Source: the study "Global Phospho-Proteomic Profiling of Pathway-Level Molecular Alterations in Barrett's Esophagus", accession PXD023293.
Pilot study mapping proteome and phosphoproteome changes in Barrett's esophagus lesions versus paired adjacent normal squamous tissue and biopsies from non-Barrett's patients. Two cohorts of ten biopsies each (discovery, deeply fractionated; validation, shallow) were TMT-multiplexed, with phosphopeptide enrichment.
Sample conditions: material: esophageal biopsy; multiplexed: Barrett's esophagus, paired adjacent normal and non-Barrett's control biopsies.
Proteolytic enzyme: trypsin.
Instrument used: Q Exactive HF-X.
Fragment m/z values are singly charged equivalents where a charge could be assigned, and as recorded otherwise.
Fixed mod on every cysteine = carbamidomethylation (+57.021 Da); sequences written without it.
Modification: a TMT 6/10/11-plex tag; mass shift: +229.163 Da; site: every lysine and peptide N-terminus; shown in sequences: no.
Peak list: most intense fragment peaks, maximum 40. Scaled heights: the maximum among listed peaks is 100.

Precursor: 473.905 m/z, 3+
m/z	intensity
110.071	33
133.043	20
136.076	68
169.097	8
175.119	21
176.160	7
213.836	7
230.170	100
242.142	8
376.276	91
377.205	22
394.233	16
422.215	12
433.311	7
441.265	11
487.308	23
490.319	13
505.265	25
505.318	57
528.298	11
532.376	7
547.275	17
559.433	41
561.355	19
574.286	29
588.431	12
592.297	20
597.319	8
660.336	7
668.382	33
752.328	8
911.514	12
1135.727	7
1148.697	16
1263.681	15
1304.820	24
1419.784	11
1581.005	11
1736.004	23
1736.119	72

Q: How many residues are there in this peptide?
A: 7 residues long.

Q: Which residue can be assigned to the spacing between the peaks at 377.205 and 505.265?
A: A difference of 128.060 is observed; it matches glutamine (Q), residue mass 128.059.

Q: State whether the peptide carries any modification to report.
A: Yes, the following: oxidation on M1.

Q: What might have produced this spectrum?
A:
* M(ox)QSCYEK: secure

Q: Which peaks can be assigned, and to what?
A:
  376.28 y1 +K
  505.32 y2 +E
  668.38 y3 +Y
  377.21 b1 +M(ox)
  505.27 b2 +Q
  592.30 b3 +S
  752.33 b4 +C
  487.31 y2-H2O
  441.27 b2-CH4SO
  528.30 b3-CH4SO
  574.29 b3-H2O
  133.04 imm. C(cam)
  136.08 imm. Y
  230.17 whole tag

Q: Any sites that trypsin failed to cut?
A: Zero missed sites.

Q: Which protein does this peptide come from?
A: Protein Niban 2 (NIBAN2, Q96TA1), residues 402 to 408.